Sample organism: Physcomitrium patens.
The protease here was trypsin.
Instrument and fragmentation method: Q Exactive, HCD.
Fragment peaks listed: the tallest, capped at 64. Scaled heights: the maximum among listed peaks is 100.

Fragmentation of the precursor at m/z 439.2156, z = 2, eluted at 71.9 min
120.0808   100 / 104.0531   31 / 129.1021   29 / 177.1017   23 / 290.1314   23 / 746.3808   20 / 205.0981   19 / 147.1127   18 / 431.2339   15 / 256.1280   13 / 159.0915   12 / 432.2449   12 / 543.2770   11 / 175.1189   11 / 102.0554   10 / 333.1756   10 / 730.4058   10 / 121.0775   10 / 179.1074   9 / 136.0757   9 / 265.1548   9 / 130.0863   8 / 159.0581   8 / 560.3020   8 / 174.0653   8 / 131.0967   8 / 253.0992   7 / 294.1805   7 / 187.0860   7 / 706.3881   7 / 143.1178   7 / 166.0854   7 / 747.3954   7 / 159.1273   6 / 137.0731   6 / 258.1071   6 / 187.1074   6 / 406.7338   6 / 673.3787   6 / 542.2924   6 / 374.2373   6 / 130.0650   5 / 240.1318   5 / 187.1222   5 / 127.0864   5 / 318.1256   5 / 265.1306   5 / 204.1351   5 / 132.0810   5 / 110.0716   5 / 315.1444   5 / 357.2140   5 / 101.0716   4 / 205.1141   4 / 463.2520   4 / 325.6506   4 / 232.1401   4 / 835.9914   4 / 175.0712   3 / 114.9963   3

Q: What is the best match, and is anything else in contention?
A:
1. MWQVGEK (confidence 0.99)

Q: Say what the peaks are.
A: immonium Q 101.0716, immonium E 102.0554, immonium M 104.0531, y1-H2O 129.1021, y1-NH3 130.0863, y1 147.1127, immonium W 159.0915, a2 290.1314, b2 318.1256, y3 333.1756, y4 432.2449, y5-H2O 542.2924, y5-NH3 543.2770, y5 560.3020, y6 746.3808

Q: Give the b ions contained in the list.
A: b2.

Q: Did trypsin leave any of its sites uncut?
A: It has none.

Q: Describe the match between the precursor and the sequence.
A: Theoretical m/z 439.2155; mass error +0.3 ppm.